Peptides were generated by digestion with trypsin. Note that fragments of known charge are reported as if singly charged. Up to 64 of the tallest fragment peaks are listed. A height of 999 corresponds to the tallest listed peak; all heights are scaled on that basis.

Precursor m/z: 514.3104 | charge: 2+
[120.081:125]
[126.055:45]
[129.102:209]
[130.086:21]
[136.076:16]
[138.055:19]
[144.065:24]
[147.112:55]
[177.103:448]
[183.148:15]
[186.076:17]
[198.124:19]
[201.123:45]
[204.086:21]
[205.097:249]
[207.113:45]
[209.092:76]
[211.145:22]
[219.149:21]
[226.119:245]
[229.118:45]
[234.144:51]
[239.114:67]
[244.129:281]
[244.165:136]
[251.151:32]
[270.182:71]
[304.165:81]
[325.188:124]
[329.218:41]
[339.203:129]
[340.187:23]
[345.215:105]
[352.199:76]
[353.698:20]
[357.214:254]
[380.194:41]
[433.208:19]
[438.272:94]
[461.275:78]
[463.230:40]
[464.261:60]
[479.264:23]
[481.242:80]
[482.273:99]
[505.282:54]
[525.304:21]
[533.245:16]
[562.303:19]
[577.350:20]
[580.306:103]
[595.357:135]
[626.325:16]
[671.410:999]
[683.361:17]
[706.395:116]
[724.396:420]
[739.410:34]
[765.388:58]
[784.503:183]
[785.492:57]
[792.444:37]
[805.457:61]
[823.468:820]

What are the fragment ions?
147.112 = y1 +K | 234.144 = y2 +S | 461.275 = y4 +NL | 671.410 = y6 +PI | 784.503 = y7 +I | 244.129 = b2 +DK | 357.214 = b3 +I | 129.102 = y1-H2O | 130.086 = y1-NH3 | 226.119 = b2-H2O | 339.203 = b3-H2O | 340.187 = b3-NH3 | 329.218 = a3 | 325.188 = PIN internal | 438.272 = IPIN internal | 525.304 = PINLS internal

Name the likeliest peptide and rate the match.
DKIPINLSK
Probability: 0.98
Other contenders: none in contention

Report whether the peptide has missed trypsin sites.
The peptide has 1, after K2.